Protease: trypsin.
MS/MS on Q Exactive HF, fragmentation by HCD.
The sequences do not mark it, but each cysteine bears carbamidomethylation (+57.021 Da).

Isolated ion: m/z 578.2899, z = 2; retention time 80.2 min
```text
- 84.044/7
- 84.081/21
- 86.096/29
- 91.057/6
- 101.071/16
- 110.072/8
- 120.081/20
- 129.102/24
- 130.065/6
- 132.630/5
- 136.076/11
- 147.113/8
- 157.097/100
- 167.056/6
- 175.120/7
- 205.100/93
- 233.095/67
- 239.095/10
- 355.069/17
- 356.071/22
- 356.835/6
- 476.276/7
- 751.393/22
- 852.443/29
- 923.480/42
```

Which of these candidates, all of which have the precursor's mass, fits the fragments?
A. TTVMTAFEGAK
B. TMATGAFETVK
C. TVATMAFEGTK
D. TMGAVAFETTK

The peptide is TMATGAFETVK (B). Totals of matched b and y ions: 1 for A, 6 for B, 1 for C and 3 for D.

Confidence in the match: firm
Identified fragments:
205.100 a2
233.095 b2
923.480 y9
852.443 y8
129.102 y1-H2O
751.393 y7
84.081 immonium K-NH3
120.081 immonium F
147.113 y1
476.276 y4
84.044 immonium E-H2O